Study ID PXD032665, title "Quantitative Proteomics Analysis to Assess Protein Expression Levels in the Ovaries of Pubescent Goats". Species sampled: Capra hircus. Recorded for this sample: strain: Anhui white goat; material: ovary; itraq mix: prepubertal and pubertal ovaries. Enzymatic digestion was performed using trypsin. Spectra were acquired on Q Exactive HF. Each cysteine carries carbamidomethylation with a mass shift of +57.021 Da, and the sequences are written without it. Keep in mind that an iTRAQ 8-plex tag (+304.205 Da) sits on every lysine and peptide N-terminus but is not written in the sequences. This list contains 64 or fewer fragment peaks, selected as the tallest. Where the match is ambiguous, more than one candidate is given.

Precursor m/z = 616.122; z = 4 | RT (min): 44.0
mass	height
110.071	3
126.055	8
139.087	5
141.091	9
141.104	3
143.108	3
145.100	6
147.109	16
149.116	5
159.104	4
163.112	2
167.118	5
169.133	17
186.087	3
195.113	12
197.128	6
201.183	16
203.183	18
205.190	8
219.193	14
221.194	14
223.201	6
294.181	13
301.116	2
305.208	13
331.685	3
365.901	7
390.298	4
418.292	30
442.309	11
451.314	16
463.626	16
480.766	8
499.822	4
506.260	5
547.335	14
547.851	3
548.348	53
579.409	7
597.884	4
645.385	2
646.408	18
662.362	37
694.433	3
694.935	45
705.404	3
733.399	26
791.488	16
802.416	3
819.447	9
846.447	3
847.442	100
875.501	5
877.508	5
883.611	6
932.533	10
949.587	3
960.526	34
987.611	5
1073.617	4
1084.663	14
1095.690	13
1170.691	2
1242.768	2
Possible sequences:
1) IEDANLIPPVPDKK, weak
2) LEDANLIPPVPDKK, weak
I/L variants: identical fragment masses.
Precursor neutral mass: 2460.459 Da
Annotated peaks (top candidate): 167.118 internal PP-CO; 169.133 internal PV-CO; 186.087 internal AN; 195.113 internal PP; 197.128 internal PV; 294.181 internal PPV; 305.208 intact tag; 365.901 y4+++; 390.298 a1+; 418.292 b1+; 442.309 y2++; 451.314 y1+; 463.626 y7+++; 499.822 y3++; 506.260 internal PPVPD; 547.335 b2+; 548.348 y4++; 597.884 y5++; 645.385 internal PDK; 646.408 y6++; 662.362 b3+; 694.935 y7++; 705.404 a4+; 733.399 b4+; 819.447 a5+; 847.442 b5+; 883.611 y2+; 932.533 a6+; 960.526 b6+; 1073.617 b7+; 1095.690 y4+